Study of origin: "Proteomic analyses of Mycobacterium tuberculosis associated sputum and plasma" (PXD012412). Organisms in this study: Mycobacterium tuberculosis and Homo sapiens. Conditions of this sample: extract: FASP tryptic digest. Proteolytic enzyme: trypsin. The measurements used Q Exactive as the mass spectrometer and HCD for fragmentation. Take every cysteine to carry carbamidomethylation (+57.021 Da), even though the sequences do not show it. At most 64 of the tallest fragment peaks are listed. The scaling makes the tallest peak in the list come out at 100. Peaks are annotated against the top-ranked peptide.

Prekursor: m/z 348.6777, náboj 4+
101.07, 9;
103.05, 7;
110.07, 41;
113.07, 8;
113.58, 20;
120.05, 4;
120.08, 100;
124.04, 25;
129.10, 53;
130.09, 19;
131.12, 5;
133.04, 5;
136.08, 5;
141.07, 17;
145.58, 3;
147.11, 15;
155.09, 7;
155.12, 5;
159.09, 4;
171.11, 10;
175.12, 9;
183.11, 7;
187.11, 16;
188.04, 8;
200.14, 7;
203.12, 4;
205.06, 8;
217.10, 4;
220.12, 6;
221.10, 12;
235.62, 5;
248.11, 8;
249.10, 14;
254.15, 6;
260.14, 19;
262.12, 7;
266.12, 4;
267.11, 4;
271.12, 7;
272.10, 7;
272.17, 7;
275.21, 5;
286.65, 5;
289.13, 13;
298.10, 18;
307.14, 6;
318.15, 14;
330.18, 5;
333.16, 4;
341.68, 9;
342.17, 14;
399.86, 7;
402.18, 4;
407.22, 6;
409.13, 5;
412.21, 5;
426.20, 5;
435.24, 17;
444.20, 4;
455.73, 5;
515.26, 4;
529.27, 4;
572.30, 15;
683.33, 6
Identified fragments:
147.11 → y1
275.21 → y2
435.24 → y3
572.30 → y4
286.65 → y4^2
407.22 → y6^2
171.11 → b2
318.15 → b3
129.10 → y1-H2O
130.09 → y1-NH3
683.33 → y5-NH3
342.17 → y5-NH3^2
455.73 → y7-NH3^2
529.27 → y8-NH3^2
254.15 → b3-CH4SO
515.26 → b5-CH4SO
101.07 → imm(Q)
110.07 → imm(H)
120.08 → imm(F)
133.04 → imm(C(cam))
Rank 1: LGM[Oxidation]FNIQHCKK (very strong, 99%)
Calculated mass: 1390.6850 Da
Precursor error: -2.3 ppm
Intensity explained: 50%
Cleavages seen: 7 of 10
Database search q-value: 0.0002
Source protein: Alpha-1-antitrypsin (SERPINA1, P01009)
Position in protein: 248-258
Organism: Homo sapiens
Stretches of unproven order: L1-G2, F4-N5, I6-Q7